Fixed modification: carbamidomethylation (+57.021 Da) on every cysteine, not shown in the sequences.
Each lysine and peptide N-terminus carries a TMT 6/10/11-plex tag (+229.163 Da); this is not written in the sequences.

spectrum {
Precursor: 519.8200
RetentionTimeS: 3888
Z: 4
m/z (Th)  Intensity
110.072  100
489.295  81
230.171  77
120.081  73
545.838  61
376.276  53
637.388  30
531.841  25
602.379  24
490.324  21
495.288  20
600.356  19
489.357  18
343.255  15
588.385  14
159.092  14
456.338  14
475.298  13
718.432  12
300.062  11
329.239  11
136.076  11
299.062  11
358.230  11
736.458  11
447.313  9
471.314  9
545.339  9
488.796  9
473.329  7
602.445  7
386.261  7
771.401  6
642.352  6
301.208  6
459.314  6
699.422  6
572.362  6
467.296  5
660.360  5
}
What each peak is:
ion	m/z
y1+	376.276
y2+	490.324
y3+	637.388
y4+	736.458
b5++	489.295
b6++	545.838
b7++	602.379
H immonium	110.072
F immonium	120.081
intact tag	230.171
Best match: GFKGELIHVFNK
How sure: 0.99
Modified residues: only the fixed ones | Chemical formula: C90[13C]12H161N20[15N]3O22 | Monoisotopic mass: 2075.2500 Da | Precursor mass error: +0.4 ppm | Explained intensity: 62% | Cleavages seen: 7 of 11 | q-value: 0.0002 | Protein match: Cytosolic 5'-nucleotidase 3A (Nt5c3a, Q9D020) | Position in protein: 236-247 | Taxon: Mus musculus | Order taken from the database: G1-E5

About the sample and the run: Species of origin: Mus musculus. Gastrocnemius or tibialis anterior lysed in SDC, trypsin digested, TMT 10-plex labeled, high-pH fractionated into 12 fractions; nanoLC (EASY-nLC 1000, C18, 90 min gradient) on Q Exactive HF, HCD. Sample conditions: material: skeletal muscle. The digest was prepared with trypsin. MS/MS acquired on Q Exactive HF.